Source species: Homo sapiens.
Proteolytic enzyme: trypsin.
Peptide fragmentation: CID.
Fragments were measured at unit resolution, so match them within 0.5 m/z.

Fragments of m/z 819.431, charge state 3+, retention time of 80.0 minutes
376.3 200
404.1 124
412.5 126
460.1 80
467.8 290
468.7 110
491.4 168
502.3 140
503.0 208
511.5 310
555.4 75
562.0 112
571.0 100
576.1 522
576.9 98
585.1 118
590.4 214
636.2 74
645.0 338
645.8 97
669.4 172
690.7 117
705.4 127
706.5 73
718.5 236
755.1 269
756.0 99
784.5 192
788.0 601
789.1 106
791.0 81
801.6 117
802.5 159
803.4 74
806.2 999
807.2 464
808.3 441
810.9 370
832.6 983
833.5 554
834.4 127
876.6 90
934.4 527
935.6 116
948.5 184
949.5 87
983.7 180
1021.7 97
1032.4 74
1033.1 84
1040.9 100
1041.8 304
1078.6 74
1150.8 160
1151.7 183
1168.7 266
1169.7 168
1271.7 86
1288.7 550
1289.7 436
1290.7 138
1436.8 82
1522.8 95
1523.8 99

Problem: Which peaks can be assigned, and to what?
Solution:
- y(1)+ +K(+229.16), 376.3
- y(2)+ +D, 491.4
- y(3)+ +V, 590.4
- y(4)+ +D, 705.4
- y(6)+ +EN, 948.5
- y(9)+ +PNE, 1288.7
- y(9)++, 645.0
- y(10)++ +F, 718.5
- y(11)+ +S, 1522.8
- b(3)+ +(+229.16)-ILV, 555.4
- b(4)+ +N, 669.4
- b(5)++ +H, 404.1
- b(6)++ +Q, 467.8
- b(7)+ +S, 1021.7
- b(7)++, 511.5
- b(8)+ +F, 1168.7
- b(8)++, 585.1
- b(10)++ +PN, 690.7
- b(11)++ +E, 755.1
- b(13)++ +EN, 876.6
- b(15)++ +DV, 983.7
- b(16)++ +D, 1040.9
- y(5)-NH3+, 802.5
- b(8)-H2O++, 576.1
- b(12)-H2O++ or b(12)-NH3++, 810.9
- y(4)+ isotope, 706.5
- y(5)-NH3+ isotope, 803.4
- y(6)+ isotope, 949.5
- b(8)+ isotope, 1169.7
- y(9)+ isotope, 1289.7
- y(11)+ isotope, 1523.8

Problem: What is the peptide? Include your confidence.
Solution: (+229.16)-ILVNHQSFPNEENDVDK(+229.16)
Chance of being right: 99%

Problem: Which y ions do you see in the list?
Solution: y1, y2, y3, y4, y6, y9, y10 and y11.

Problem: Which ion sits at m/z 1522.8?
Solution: m/z 1522.8 represents y(11)+, namely the last 11 residues (SFPNEENDVDK), charge 1+.

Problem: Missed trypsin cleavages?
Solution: No, none.

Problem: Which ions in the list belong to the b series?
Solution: b3, b4, b5, b6, b7, b8, b10, b11, b13, b15 and b16.